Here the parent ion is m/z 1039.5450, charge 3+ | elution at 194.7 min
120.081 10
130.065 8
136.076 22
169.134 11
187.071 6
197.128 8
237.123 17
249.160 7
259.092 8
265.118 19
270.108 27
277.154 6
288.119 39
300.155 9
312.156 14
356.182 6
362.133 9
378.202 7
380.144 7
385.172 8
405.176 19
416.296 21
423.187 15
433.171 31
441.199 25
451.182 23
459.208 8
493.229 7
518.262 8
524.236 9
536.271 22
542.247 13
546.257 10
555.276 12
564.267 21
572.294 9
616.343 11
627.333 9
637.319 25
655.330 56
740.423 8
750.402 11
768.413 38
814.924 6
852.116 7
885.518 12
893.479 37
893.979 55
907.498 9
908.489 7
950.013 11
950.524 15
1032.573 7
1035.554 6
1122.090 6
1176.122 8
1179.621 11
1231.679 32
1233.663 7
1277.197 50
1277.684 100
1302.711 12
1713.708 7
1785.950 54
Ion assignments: 416.296: y3 +LRK, 907.498: y8, 1035.554: y9 +Q, 1231.679: y11 +PV, 616.343: y11²⁺, 1302.711: y12 +A, 1785.950: y17, 893.479: y17²⁺, 950.013: y18²⁺ +I, 187.071: b2 +AD, 288.119: b3 +T, 451.182: b4 +Y, 564.267: b5 +L, 270.108: b3-H2O, 433.171: b4-H2O, 546.257: b5-H2O, 423.187: a4, 536.271: a5, 300.155: internal EVA, 312.156: internal PVD, 362.133: internal DTY-H2O, 378.202: internal TYL, 380.144: internal DTY, 385.172: internal PTGE, 441.199: internal PVDE, 459.208: internal DETL, 493.229: internal DTYL, 542.247: internal PVDET, 555.276: internal PTGEVA, 655.330: internal PVDETL, 120.081: F immonium, 136.076: Y immonium, 893.979: y17²⁺+i
Match: ADTYLPVDETLIPTGEVAPVQGTAFDLRK
Conf.: 0.90
Mods: none
Elemental formula: C140H222N34O46
Monoisotopic mass: 3115.6077 Da
Error: +1.7 ppm
Share of listed intensity explained: 58%
Cleavages seen: 11 of 28
Protein: Galactose mutarotase (GALM, Q96C23)
Protein positions: 198-226
Protein's organism: Homo sapiens
Precursor neutral mass: 3115.613 Da

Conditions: The sample is from Homo sapiens. Conditions of this sample: method: Q Exactive, LC-MS/MS. Acquired with HCD fragmentation.